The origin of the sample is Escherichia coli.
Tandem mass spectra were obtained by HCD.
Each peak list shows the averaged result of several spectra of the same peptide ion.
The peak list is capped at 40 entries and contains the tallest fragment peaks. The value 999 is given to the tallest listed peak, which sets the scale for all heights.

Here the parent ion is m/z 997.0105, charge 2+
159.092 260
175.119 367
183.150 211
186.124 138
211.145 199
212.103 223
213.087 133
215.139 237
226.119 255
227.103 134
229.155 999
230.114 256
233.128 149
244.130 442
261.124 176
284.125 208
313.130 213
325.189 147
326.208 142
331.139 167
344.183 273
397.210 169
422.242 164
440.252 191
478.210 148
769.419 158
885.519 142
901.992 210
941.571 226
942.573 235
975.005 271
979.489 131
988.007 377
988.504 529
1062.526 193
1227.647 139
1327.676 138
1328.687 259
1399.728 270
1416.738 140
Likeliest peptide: GSWFVATTEELAELQRR 90%
Chemical formula: C88H137N25O28
Cleavages seen: 5 of 16
Taxon: Escherichia coli
Order taken from the database: G1-W3, A6-E10, L11-R16
Identified fragments:
- y1, 175.119
- y7, 885.519
- y12, 1416.738
- b3, 331.139
- b4, 478.210
- y10-NH3, 1227.647
- y11-H2O, 1327.676
- y11-NH3, 1328.687
- y12-NH3, 1399.728
- b3-H2O, 313.130
- parent-H2O^2, 988.007
- parent-NH3^2, 988.504
- Imm-W, 159.092